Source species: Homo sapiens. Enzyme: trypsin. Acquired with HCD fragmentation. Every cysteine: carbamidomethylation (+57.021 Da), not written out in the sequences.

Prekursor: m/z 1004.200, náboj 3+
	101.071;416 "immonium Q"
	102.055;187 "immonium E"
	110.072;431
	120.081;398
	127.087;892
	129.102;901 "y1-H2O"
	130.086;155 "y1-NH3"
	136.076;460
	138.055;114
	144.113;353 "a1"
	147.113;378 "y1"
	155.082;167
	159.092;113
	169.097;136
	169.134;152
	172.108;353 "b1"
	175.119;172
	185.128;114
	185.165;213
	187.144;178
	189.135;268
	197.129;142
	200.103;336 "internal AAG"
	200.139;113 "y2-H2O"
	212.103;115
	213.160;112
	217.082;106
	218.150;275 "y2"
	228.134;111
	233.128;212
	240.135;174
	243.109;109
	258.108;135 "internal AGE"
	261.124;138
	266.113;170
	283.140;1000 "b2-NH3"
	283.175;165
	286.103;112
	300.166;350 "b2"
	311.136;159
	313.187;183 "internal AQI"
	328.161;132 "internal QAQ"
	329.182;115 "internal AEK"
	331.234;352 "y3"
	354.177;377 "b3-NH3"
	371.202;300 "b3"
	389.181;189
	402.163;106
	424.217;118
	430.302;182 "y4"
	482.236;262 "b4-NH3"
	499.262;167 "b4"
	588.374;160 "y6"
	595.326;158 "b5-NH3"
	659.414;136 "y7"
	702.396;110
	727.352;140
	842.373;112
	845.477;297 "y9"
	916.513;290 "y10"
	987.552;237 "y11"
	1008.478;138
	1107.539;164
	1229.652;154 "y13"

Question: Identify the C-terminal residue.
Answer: Lysine (K).

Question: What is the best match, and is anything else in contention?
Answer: [Carbamyl]-KQAQILASEAEKAEQINQAAGEASAVLAK (high, 98%)

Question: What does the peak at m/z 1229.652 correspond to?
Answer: At m/z 1229.652 the ion is y13, which denotes the last 13 residues (NQAAGEASAVLAK), charge 1+.

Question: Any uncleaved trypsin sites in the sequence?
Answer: 2 missed, following K1 and K12.

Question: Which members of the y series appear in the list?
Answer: y1, y2, y3, y4, y6, y7, y9, y10, y11 and y13.

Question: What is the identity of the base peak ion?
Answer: The ion at m/z 283.140 is b2-NH3, corresponding to the first 2 residues (KQ), charge 1+ after loss of ammonia.